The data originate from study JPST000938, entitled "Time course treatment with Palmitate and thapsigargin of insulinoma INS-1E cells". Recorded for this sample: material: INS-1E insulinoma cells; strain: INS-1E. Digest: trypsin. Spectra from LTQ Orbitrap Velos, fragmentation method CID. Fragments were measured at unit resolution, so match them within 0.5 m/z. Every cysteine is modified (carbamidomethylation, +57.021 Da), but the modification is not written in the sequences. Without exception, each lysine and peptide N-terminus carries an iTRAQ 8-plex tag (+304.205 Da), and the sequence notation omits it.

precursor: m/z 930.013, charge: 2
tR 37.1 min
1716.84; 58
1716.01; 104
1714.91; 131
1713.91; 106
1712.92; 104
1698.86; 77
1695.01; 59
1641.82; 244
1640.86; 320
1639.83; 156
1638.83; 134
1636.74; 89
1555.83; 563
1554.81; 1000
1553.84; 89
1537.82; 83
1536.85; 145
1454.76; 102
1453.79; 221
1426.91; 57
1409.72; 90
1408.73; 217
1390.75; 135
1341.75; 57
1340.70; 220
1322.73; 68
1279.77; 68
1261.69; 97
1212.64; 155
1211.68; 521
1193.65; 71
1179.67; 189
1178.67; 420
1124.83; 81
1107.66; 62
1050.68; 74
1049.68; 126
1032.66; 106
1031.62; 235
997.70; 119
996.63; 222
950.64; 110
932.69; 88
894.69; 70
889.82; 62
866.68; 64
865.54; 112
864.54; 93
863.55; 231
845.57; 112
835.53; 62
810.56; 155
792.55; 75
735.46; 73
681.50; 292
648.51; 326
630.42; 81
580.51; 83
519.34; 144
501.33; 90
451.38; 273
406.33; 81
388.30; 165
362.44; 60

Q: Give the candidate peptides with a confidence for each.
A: TLESQSVETEK 99%

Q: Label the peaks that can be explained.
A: b1 at 406.33 | y1 at 451.38 | b2-H2O at 501.33 | b2 at 519.34 | y2 at 580.51 | b3-H2O at 630.42 | b3 at 648.51 | y3 at 681.50 | b4 at 735.46 | y4-H2O at 792.55 | y4 at 810.56 | a5 at 835.53 | b5-H2O at 845.57 | b5 at 863.55 | b5 isotope at 864.54 | b6 at 950.64 | y6 at 996.63 | y6 isotope at 997.70 | b7-H2O at 1031.62 | b7-H2O isotope at 1032.66 | b7 at 1049.68 | b7 isotope at 1050.68 | y7-NH3 at 1107.66 | b8 at 1178.67 | b8 isotope at 1179.67 | y8-H2O at 1193.65 | y8 at 1211.68 | y8 isotope at 1212.64 | b9-H2O at 1261.69 | b9 at 1279.77 | y9-H2O at 1322.73 | y9 at 1340.70 | y9 isotope at 1341.75 | b10-H2O at 1390.75 | b10 at 1408.73 | b10 isotope at 1409.72 | y10 at 1453.79 | y10 isotope at 1454.76

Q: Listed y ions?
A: y1, y2, y3, y4, y6, y8, y9 and y10.

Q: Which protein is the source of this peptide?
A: Notchless protein homolog 1 (Nle1, B2GV82, Rattus norvegicus), residues 78 to 88 (other genes whose proteins hold it: 1).

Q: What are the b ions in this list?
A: b1, b2, b3, b4, b5, b6, b7, b8, b9 and b10.

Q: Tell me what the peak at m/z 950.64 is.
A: At m/z 950.64 the ion is b6, which denotes the first 6 residues (TLESQS), charge 1+.